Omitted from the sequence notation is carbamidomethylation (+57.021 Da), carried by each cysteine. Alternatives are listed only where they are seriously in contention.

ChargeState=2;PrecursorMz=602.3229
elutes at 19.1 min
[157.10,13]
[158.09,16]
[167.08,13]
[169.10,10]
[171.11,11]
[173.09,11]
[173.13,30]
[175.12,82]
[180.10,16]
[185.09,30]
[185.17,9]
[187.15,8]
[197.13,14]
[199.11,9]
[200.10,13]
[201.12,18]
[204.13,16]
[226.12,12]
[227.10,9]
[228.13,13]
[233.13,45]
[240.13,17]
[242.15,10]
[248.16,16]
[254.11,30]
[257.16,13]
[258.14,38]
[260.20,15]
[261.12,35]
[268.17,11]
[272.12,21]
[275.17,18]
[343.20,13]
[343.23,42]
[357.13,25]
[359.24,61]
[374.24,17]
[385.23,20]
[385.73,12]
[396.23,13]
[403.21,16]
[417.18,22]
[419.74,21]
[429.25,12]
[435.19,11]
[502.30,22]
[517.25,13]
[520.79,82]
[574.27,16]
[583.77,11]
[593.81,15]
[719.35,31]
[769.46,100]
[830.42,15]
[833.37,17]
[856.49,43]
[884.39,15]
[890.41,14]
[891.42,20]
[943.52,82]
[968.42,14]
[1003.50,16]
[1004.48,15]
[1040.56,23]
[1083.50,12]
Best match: YPSSPAVQVQK, probability 99%
Elemental formula: C54H86N14O17
Explained intensity: 52%
Bond coverage: 7 of 10
Observed mass: 1202.631 Da
Order not shown by the fragments: P5-V7, Q10-K11
Fragment annotation:
| m/z | ion |
|---|---|
| 275.17 | y2 |
| 374.24 | y3 |
| 502.30 | y4 |
| 769.46 | y7 |
| 385.23 | y7^2 |
| 856.49 | y8 |
| 943.52 | y9 |
| 1040.56 | y10 |
| 520.79 | y10^2 |
| 261.12 | b2 |
| 435.19 | b4 |
| 830.42 | b8 |
| 257.16 | y2-18 |
| 258.14 | y2-17 |
| 419.74 | y8-18^2 |
| 417.18 | b4-18 |
| 233.13 | a2 |
| 593.81 | parent-17^2 |
| 157.10 | int. PS-28 |
| 167.08 | int. PS-18 |
| 171.11 | int. AV |
| 185.09 | int. PS |
| 228.13 | int. VQ |
| 254.11 | int. PSS-18 |
| 268.17 | int. PAV |
| 272.12 | int. PSS |
| 396.23 | int. PAVQ |

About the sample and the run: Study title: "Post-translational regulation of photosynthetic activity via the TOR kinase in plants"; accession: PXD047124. Sample from Nicotiana benthamiana. The sample: material: leaf; treatment: biotin labelling; time: 30 min; extract: streptavidin enrichment of biotinylated proteins. The protein sample was treated with trypsin for digestion. Which instrument and fragmentation? Q Exactive and HCD.